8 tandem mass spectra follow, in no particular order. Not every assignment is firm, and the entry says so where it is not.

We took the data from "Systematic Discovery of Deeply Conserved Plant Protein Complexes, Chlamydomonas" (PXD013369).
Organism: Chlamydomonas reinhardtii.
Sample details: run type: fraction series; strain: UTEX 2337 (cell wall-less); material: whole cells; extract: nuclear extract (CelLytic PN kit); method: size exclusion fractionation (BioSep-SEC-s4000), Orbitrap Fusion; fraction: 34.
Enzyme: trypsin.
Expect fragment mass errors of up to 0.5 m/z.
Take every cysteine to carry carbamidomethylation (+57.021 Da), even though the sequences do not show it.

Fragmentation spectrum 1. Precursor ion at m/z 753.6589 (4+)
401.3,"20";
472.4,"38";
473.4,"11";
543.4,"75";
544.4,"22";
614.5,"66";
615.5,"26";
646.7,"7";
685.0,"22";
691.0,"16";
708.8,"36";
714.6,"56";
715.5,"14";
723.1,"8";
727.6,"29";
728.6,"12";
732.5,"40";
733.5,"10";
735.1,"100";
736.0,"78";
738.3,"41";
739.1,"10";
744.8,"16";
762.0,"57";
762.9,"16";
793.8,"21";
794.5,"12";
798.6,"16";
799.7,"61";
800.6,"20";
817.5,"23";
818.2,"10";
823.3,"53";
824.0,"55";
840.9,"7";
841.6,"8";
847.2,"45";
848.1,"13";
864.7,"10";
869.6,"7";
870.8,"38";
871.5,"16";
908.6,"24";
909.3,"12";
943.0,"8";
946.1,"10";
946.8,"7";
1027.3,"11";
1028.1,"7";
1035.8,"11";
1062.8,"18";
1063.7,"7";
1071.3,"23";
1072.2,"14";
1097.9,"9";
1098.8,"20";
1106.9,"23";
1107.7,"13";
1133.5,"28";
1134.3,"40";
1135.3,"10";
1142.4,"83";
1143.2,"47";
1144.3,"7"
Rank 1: QGTVARPGGYVVNLLHYEDAAALAAAILR selected as M+2
Confidence: very likely, 85%
Calculated mass: 3008.6196 Da
Protein: NAD(P)-binding domain-containing protein (CHLRE_13g608000v5, A0A2K3D1L4)
Location: 196-224
Order not shown by the fragments: Q1-D19, I27-R29
Peak assignments:
401.3  y3
472.4  y4
473.4  y4 M+1
543.4  y5
544.4  y5 M+1
614.5  y6
615.5  y6 M+1
714.6  b20+++
727.6  y7
728.6  y7 M+1
738.3  b21+++
762.0  b22+++
798.6  y8
799.7  y15++ or b23+++
823.3  b24+++ or b16-H2O++
847.2  b25+++ or y16-H2O++
869.6  y9
870.8  b26+++
908.6  b27+++ or y26+++
1035.8  b19++
1071.3  b20++
1106.9  b21++
1142.4  b22++

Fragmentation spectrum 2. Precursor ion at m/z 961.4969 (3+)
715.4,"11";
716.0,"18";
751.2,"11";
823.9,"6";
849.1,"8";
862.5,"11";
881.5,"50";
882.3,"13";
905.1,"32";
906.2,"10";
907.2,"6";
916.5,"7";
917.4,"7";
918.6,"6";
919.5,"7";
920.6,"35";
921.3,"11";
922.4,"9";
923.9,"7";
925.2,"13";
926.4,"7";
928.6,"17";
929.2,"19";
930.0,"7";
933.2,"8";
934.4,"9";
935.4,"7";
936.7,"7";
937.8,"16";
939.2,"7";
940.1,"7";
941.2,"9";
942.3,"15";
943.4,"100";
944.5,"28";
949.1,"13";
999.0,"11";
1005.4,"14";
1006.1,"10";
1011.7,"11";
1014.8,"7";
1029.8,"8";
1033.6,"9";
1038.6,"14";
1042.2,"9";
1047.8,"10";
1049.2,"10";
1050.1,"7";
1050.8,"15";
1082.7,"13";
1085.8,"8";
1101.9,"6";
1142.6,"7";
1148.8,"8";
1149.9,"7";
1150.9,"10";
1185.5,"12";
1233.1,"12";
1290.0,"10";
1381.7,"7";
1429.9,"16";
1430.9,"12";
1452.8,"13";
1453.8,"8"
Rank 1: EGGQVQLAQCNPVAPALDQVFQLIASK selected as M+1
Confidence: very likely, 90%
Calculated mass: 2880.4804 Da
Protein: Uncharacterized protein (CHLRE_09g387949v5, A8J135)
Location: 388-414
Order not shown by the fragments: E1-L7, A8-N11, P12-V13, P15-L17, Q19-V20, F21-L23, I24-K27
Peak assignments:
715.4  y13++
751.2  y14++
849.1  y16++
925.2  b18++
1033.6  y9
1038.6  b20++
1085.8  y20++
1148.8  y10
1149.9  y10 M+1
1185.5  b11
1233.1  b23++
1381.7  b13
1429.9  y13
1430.9  y13 M+1
1452.8  b14
1453.8  b14 M+1

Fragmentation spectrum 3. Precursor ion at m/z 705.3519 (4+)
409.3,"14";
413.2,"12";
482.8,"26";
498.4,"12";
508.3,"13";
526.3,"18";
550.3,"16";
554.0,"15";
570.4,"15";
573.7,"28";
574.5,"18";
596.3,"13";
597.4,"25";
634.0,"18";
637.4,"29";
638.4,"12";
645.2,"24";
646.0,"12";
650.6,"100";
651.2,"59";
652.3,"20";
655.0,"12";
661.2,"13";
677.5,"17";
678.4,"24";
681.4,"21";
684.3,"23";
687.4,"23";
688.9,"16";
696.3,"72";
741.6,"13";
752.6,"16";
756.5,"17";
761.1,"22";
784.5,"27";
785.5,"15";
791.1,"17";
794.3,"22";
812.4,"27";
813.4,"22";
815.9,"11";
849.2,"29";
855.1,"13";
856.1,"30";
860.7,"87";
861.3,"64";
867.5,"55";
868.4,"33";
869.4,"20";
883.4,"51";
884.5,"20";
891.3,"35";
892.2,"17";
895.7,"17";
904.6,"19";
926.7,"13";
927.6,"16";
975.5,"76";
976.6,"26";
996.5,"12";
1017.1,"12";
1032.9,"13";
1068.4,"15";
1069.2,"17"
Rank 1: HVAELMADPAAEVKPMVN[+0.9840]QFEVHPR selected as M+2
Confidence: toss-up, 55%
Next best: HVAELMADPAAEVKPMVNQ[+0.9840]FEVHPR selected as M+2 (long shot, 25%); HVAELMADPAAEVKPMVNQFEVHPR selected as M+3 (long shot, 10%)
Either deamidation, or the instrument picked a heavier isotope.
Protein: NADP-dependent oxidoreductase domain-containing protein (CHLRE_03g201327v5, A0A2K3DZK4)
Location: 168-192
Peak assignments (first sequence):
409.3  y3
508.3  y4
550.3  b5
554.0  b11++
637.4  y5
638.4  y5 M+1
681.4  b6
784.5  y6
785.5  y6 M+1
856.1  y14++
867.5  b8
868.4  b8 M+1
891.3  y15++
895.7  b17++
975.5  y17++
1017.1  b19++

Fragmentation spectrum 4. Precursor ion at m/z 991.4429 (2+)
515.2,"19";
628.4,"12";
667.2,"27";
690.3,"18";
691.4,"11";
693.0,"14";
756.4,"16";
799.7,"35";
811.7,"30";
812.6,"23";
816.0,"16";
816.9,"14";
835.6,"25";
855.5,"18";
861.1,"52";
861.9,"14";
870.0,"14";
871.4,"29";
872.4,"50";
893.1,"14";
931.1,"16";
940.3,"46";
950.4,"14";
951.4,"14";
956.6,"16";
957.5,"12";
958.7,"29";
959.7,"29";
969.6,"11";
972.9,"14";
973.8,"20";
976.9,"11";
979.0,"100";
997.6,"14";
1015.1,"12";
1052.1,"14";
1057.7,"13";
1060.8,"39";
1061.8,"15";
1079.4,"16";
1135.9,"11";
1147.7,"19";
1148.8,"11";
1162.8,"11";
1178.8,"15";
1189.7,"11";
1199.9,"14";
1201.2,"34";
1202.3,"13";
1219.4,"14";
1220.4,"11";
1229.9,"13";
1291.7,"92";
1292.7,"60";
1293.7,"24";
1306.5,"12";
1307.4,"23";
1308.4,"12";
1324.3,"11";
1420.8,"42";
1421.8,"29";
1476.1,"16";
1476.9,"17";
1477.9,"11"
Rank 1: M[+15.9949]AADGVEPDEFTEEVVAR selected as M+1
Confidence: toss-up, 55%
Peak assignments:
690.3  b7
950.4  y8
1291.7  y11
1292.7  y11 M+1
1420.8  y12
1421.8  y12 M+1

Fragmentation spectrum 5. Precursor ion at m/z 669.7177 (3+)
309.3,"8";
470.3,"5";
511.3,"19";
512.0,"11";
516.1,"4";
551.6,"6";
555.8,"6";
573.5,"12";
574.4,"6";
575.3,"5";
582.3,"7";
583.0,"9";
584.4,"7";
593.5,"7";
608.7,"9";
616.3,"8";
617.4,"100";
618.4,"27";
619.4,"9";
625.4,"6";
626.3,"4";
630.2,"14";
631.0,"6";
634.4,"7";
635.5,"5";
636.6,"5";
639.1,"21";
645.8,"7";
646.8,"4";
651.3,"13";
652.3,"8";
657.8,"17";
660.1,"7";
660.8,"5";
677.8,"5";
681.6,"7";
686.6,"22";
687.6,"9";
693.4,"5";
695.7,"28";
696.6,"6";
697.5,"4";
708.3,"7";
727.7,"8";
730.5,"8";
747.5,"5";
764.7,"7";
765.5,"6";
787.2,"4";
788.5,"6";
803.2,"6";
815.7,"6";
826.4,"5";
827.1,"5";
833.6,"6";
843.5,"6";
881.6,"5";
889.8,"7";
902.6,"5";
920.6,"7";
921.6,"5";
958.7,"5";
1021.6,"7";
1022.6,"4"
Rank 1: EVLHLTLNKDLIPTLMR selected as M+1
Confidence: very likely, 95%
Calculated mass: 2005.1394 Da
Protein: Uncharacterized protein (CHLRE_07g350950v5, A0A2K3DLC4)
Location: 196-212
Order not shown by the fragments: E1-H4, L5-T6, L7-N8, P13-R17
Peak assignments:
309.3  y5++
573.5  b10-H2O++
582.3  b10++
617.4  y5
618.4  y5 M+1
630.2  b11-H2O++
639.1  b11++
657.8  y11++
686.6  b12-H2O++
693.4  b6
695.7  b12++
730.5  y6
764.7  y13++
788.5  b7-H2O
843.5  y7
920.6  b8
921.6  b8 M+1
958.7  y8

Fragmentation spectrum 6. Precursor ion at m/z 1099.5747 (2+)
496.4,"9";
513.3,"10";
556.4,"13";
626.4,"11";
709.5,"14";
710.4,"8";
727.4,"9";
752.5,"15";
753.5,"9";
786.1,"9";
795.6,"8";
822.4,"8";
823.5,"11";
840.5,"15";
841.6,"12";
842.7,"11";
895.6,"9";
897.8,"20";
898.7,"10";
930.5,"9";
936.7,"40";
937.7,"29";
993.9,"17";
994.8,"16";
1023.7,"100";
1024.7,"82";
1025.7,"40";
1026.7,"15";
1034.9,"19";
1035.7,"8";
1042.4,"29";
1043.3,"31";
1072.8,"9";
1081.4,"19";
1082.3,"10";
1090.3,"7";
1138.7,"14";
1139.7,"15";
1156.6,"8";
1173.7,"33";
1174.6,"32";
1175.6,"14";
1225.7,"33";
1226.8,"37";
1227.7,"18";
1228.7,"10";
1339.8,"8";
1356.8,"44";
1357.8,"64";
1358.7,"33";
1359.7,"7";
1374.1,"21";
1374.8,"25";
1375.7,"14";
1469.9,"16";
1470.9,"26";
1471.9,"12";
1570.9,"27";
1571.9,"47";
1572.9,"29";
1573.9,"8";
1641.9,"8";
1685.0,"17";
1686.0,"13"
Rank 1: LPNGMITIMSDSPSPVGPVRK selected as M+2
Confidence: near certain, 99%
Calculated mass: 2195.1442 Da
Protein: Glyoxal or galactose oxidase (CHLRE_16g657200v5, A0A2K3CTA8)
Location: 152-172
Order not shown by the fragments: L1-P2, N3-M5, S12-P13, P15-V16, G17-K21
Peak assignments:
496.4  b5-NH3
513.3  b5
556.4  y5
626.4  b6
709.5  b7-H2O
727.4  b7
752.5  y7
753.5  y7 M+1
786.1  y15++
823.5  b8-NH3
840.5  b8
936.7  y9 or y18++
993.9  y19++
1023.7  y10
1024.7  y10 M+1
1138.7  y11
1156.6  b11-NH3
1173.7  b11
1225.7  y12
1356.8  y13
1357.8  b13
1358.7  b13 M+1
1469.9  y14
1570.9  y15

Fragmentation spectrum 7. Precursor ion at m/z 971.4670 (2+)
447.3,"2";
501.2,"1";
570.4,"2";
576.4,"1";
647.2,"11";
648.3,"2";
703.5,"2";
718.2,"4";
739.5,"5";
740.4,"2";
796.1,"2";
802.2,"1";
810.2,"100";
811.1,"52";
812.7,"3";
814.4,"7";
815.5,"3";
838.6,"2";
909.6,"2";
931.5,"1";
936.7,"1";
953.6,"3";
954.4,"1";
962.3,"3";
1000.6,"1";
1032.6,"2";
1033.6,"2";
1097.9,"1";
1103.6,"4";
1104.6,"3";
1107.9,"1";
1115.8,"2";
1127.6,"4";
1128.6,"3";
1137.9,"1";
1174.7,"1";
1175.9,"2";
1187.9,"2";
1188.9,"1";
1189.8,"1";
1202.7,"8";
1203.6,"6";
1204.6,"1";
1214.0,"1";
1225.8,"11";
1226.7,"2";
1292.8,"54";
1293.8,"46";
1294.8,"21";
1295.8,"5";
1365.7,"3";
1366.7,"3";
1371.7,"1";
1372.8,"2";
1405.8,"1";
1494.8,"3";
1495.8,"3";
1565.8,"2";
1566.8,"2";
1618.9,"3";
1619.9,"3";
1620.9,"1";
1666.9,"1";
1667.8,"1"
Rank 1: ALGRGDEDFAAVYEATQK selected as M+1
Confidence: very likely, 90%
Calculated mass: 1939.9276 Da
Protein: Uncharacterized protein (CHLRE_11g467617v5, A0A2K3D7G8)
Location: 276-293
Order not shown by the fragments: A1-D6, E7-D8, F9-A10, Q17-K18
Peak assignments:
447.3  y4
570.4  b6
576.4  y5
739.5  y6
740.4  y6 M+1
814.4  b8
815.5  b8 M+1
1032.6  b10
1033.6  b10 M+1
1103.6  b11
1104.6  b11 M+1
1127.6  y10
1128.6  y10 M+1
1202.7  b12
1203.6  b12 M+1
1225.8  y11-NH3
1226.7  y11-NH3 M+1
1365.7  b13
1366.7  b13 M+1
1494.8  b14
1495.8  b14 M+1
1565.8  b15
1566.8  b15 M+1
1666.9  b16
1667.8  b16 M+1

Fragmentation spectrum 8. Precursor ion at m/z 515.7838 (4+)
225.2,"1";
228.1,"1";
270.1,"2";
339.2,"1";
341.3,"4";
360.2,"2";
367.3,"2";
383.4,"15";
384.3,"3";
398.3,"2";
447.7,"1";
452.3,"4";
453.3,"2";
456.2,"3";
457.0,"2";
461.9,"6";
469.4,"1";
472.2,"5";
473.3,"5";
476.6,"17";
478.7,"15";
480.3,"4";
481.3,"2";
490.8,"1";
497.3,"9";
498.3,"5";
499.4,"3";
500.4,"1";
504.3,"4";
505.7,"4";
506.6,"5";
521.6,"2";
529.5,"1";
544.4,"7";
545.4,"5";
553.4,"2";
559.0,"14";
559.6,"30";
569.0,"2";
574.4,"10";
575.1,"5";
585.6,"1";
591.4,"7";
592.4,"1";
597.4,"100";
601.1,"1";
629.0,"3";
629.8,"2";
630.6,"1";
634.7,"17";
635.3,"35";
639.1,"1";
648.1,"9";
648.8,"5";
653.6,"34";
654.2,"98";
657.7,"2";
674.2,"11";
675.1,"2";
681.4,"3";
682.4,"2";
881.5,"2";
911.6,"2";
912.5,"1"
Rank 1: VGLNLEREPQGALHALQGR selected as M+2
Confidence: near certain, 99%
Calculated mass: 2057.1130 Da
Protein: Dihydrodipicolinate reductase N-terminal domain-containing protein (CHLRE_16g656300v5, A8J8G6)
Location: 200-218
Order not shown by the fragments: L3-N4, R7-E8, P9-Q10, A12-L13, L16-R19
Peak assignments:
341.3  y6++
383.4  y11+++
461.9  y9++
473.3  y4
478.7  y13+++
480.3  b5-NH3
481.3  b5-NH3 M+1
497.3  b5
544.4  y5
559.0  y15+++
574.4  y11++
597.4  b11++
634.7  y17+++
653.6  y18+++
681.4  y6
682.4  y6 M+1